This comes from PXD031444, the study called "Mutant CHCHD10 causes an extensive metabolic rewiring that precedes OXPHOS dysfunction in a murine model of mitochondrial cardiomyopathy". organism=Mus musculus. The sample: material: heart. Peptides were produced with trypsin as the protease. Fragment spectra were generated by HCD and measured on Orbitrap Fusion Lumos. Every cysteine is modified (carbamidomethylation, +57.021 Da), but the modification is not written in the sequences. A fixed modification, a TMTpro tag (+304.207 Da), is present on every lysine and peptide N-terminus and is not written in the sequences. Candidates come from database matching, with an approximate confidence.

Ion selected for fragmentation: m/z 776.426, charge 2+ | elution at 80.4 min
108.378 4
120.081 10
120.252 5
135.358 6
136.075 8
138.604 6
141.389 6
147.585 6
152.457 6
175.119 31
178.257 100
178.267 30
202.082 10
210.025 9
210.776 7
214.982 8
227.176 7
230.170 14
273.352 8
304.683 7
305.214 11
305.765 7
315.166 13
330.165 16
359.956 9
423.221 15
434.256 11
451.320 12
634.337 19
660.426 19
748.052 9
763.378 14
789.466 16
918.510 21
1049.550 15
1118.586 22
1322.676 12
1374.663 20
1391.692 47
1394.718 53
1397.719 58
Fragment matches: 175.12 (y1) | 634.34 (y5) | 763.38 (y6) | 1118.59 (y9) | 434.26 (b1) | 660.43 (b3) | 789.47 (b4) | 918.51 (b5) | 1049.55 (b6) | 305.21 (cleaved tag)
Proposed peptide: ELLEEMQSLR (confidence 99%)
Mods: only the fixed ones
Formula: C60[13C]7H115N15[15N]2O22S
Theoretical neutral mass: 1550.8299 Da
Explained intensity: 25%
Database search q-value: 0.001
Neutral mass: 1550.837 Da